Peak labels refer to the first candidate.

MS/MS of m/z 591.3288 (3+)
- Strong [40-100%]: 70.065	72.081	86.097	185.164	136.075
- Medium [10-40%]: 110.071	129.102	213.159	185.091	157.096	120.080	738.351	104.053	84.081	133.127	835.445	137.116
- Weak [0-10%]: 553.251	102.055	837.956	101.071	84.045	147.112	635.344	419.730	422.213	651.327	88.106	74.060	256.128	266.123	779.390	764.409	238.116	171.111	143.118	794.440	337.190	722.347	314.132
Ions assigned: {"147.112": "y1", "74.060": "y1^2", "651.327": "y6", "764.409": "y7", "835.445": "y8", "794.440": "y15^2", "837.956": "y16^2", "185.091": "b2", "256.128": "b3", "419.730": "b8^2", "129.102": "y1-18", "238.116": "b3-18", "157.096": "a2", "143.118": "internal AV-28", "171.111": "internal AV", "70.065": "imm. P", "72.081": "imm. V", "84.081": "imm. K-17", "86.097": "imm. L/I", "110.071": "imm. H", "120.080": "imm. F"}
Best match: PSAVAKHFVALSTNTTK (very strong, 99%)
Modifications: none
Formula: C79H130N22O24
Matched intensity: 65%
Cleavages seen: 8 of 16
Protein: Glucose-6-phosphate isomerase (GPI, P06744)
Position in protein: 236-252
Species: Homo sapiens
Neutral mass: 1770.965 Da
Order not fixed by the main ion series: V4-F8, S12-T16

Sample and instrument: Organism(s): Homo sapiens. Experimental condition: strain: U2OS; material: cells; method: SILAC labelling, Q Exactive. The spectra were recorded with HCD fragmentation.